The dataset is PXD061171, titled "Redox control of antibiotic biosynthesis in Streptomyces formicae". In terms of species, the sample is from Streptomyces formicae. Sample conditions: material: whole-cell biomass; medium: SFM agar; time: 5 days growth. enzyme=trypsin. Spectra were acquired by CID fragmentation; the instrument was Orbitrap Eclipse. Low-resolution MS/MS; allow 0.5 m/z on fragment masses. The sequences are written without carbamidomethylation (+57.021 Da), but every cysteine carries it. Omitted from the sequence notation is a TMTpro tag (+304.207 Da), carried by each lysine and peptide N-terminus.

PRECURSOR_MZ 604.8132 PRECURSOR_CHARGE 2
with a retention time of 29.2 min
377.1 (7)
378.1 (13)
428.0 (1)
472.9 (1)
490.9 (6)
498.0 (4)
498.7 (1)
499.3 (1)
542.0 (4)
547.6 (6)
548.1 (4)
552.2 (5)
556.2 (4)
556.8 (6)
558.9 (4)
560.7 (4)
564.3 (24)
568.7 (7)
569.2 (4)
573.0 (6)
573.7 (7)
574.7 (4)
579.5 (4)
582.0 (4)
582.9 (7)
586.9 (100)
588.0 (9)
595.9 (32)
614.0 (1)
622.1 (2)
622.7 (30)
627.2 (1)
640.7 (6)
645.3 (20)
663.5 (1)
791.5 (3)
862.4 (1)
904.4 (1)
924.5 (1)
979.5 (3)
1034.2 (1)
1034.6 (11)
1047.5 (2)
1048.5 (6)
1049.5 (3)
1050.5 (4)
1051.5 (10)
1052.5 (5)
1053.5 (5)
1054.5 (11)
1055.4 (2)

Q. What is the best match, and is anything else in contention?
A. GSDVQAGDR
Confidence: firm, 99%

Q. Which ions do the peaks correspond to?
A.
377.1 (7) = unknown
378.1 (13) = unknown
428.0 (1) = unknown
472.9 (1) = unknown
490.9 (6) = unknown
498.0 (4) = unknown
498.7 (1) = unknown
499.3 (1) = unknown
542.0 (4) = unknown
547.6 (6) = unknown
548.1 (4) = unknown
552.2 (5) = unknown
556.2 (4) = unknown
556.8 (6) = unknown
558.9 (4) = unknown
560.7 (4) = unknown
564.3 (24) = b3
568.7 (7) = unknown
569.2 (4) = unknown
573.0 (6) = unknown
573.7 (7) = unknown
574.7 (4) = unknown
579.5 (4) = unknown
582.0 (4) = unknown
582.9 (7) = unknown
586.9 (100) = unknown
588.0 (9) = unknown
595.9 (32) = precursor-H2O++
614.0 (1) = unknown
622.1 (2) = unknown
622.7 (30) = unknown
627.2 (1) = unknown
640.7 (6) = unknown
645.3 (20) = y6
663.5 (1) = unknown
791.5 (3) = b5
862.4 (1) = b6
904.4 (1) = unknown
924.5 (1) = unknown
979.5 (3) = unknown
1034.2 (1) = unknown
1034.6 (11) = b8
1047.5 (2) = unknown
1048.5 (6) = unknown
1049.5 (3) = unknown
1050.5 (4) = unknown
1051.5 (10) = unknown
1052.5 (5) = unknown
1053.5 (5) = unknown
1054.5 (11) = unknown
1055.4 (2) = unknown

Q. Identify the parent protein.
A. Molybdopterin molybdenumtransferase (KY5_3382c, A0A291Q9C8), residues 171 to 179.

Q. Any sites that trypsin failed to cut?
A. None were missed.

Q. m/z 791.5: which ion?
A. It is b5 at m/z 791.5: the first 5 residues (GSDVQ), charge 1+.